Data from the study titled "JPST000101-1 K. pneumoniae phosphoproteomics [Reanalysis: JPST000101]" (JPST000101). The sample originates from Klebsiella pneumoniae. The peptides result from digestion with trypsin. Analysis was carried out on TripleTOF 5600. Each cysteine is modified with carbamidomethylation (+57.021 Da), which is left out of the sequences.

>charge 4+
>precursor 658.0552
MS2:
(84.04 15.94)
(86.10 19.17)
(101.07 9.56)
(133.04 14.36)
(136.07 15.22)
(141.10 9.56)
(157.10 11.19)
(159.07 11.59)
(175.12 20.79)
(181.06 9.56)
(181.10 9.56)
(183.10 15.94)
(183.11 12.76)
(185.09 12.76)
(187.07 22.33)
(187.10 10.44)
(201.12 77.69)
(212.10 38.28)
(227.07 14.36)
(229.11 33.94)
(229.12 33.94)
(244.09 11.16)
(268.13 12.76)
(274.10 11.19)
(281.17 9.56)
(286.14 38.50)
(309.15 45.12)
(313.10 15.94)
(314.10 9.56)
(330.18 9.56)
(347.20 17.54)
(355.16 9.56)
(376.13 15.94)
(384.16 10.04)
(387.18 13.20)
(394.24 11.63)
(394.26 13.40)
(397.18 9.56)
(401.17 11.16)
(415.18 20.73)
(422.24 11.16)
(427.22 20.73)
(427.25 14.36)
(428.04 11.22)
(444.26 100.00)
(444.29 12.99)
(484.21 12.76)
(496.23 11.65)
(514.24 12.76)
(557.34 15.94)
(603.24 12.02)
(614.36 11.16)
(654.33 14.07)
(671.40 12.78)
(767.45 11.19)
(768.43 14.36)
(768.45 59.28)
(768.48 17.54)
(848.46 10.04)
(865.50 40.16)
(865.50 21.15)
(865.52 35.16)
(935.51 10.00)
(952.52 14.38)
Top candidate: DLGEVSGESCQASNQDSPPNIPTAR (90%)
PTMs: only the fixed ones | Theoretical neutral mass: 2628.1722 Da | Precursor error: +7.4 ppm | Bond coverage: 10 of 24 | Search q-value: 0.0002 | Source protein: Outer membrane lipoprotein RcsF (rcsF, A0A927HN91) | Precursor neutral mass: 2628.192 Da | Stretches of unproven order: D1-G3, S6-D16, P19-N20, T23-A24
Explained peaks: 86.10 = immonium L/I, 175.12 = y1, 201.12 = a2, 268.13 = b3-H2O, 274.10 = SGE internal, 286.14 = b3, 309.15 = PPN internal, 330.18 = y3-NH3, 347.20 = y3, 376.13 = SCQ internal, 397.18 = b4-H2O, 415.18 = b4, 422.24 = PPNI internal, 444.26 = y4, 496.23 = b5-H2O, 514.24 = b5, 557.34 = y5, 768.43 = y7, 848.46 = y8-NH3, 865.50 = y8, 952.52 = y9